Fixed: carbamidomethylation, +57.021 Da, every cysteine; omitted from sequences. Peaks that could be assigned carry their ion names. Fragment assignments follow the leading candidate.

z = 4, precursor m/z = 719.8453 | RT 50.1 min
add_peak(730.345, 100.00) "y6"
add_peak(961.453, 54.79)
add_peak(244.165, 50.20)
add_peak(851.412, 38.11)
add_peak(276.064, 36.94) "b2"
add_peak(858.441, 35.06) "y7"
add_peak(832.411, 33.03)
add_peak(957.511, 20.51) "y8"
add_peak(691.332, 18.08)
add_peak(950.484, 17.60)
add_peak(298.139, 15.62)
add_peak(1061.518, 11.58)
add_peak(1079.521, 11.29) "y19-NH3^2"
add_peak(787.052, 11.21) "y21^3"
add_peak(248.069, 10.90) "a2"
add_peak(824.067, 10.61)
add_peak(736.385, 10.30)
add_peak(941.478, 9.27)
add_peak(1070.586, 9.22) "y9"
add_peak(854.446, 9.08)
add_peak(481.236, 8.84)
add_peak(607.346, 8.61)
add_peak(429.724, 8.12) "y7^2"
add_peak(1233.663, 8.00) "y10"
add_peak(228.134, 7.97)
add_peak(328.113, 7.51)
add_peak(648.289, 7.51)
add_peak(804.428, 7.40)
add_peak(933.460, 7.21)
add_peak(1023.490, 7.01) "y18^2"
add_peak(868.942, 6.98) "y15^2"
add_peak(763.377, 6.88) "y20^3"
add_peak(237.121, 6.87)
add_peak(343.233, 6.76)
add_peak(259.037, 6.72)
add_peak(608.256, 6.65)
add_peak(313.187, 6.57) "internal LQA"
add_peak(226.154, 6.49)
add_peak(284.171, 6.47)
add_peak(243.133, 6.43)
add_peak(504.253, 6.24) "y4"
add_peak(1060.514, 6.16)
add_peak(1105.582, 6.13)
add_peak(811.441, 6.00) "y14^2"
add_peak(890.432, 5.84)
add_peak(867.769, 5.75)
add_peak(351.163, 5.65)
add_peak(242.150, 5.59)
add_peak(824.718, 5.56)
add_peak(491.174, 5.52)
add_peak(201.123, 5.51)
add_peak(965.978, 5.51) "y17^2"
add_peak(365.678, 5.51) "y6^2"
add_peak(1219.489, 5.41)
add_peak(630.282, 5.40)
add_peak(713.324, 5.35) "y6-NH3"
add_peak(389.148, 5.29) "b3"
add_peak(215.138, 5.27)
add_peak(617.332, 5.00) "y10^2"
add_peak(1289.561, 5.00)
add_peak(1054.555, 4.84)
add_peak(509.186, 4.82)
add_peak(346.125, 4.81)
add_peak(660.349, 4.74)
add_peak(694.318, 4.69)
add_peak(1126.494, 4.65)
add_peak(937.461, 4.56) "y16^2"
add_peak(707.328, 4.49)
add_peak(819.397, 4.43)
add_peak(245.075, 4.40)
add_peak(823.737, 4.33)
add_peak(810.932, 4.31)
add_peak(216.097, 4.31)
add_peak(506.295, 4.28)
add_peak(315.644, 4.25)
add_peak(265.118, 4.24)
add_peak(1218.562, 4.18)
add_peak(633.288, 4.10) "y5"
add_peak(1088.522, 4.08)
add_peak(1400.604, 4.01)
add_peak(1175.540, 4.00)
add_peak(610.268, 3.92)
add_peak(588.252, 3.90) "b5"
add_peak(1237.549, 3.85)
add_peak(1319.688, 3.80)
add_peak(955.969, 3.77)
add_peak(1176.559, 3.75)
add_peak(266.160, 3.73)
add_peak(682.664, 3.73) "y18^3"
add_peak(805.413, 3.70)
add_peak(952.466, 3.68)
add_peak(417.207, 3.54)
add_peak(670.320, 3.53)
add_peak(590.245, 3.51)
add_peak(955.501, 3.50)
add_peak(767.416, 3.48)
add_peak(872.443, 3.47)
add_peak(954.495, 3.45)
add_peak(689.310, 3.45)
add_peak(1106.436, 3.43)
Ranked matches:
  DCLQALEDGHDTSSIYLVKPENTNR via the M+1 peak, probability 90%
Molecular formula: C120H191N35O45S
Explained intensity: 36%
Bond coverage: 16 of 24
From protein: Angiopoietin-related protein 2 (ANGPTL2, Q9UKU9)
Protein positions: 277-301
Neutral mass: 2875.352 Da (M+1 peak)
Order not shown by the fragments: D1-C2, L6-E7, T12-I15, N22-R25

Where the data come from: Sample from Homo sapiens. Conditions of this sample: material: urine; method: MStern blot, Q Exactive, 75 min gradient, DDA. Digestion: trypsin. Frag. method: HCD.